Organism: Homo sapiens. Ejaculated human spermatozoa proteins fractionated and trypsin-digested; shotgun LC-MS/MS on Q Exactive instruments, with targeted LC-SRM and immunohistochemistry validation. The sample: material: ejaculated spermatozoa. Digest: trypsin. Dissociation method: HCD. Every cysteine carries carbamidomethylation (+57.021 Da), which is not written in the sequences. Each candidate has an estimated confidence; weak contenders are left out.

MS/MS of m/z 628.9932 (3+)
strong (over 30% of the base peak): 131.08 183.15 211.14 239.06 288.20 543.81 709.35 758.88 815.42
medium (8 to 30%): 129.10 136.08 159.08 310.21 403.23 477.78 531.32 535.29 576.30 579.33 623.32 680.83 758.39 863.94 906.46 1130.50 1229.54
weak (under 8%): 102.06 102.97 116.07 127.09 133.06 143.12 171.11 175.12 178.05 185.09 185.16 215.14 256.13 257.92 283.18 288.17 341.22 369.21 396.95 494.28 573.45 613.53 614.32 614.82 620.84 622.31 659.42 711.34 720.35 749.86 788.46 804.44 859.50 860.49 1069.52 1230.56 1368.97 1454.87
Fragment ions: 175.12 -> y1 +R | 288.20 -> y2 +L | 403.23 -> y3 +D | 531.32 -> y4 +K | 659.42 -> y5 +K | 788.46 -> y6 +E | 859.50 -> y7 +A | 494.28 -> y8^2 +Q | 623.32 -> y10^2 +Q[+0.9840]E | 680.83 -> y11^2 +D | 709.35 -> y12^2 +G | 758.88 -> y13^2 +V | 815.42 -> y14^2 +I | 863.94 -> y15^2 +P | 576.30 -> y15^3 | 159.08 -> b2 +SA | 256.13 -> b3 +P | 369.21 -> b4 +I | 614.32 -> y10-H2O^2 | 614.82 -> y10-NH3^2 | 749.86 -> y13-H2O^2 | 622.31 -> b7-H2O | 131.08 -> a2 | 341.22 -> a4 | 183.15 -> internal-PI-CO | 211.14 -> internal-PI | 310.21 -> internal-PIV | 102.06 -> E immonium
Assignment: SAPIVGDQ[+0.9840]EQAEKKDLR, probability 0.90; SAPIVGDQEQ[+0.9840]AEKKDLR, probability 0.10
Modifications: deamidation on Q8; Precursor error: -0.6 ppm; Bonds covered: 14 of 16; Protein: A-kinase anchor protein 3 (AKAP3, O75969); Taxon: Homo sapiens; Observed mass: 1883.958 Da; Stretches of unproven order: S1-A2, Q8-E9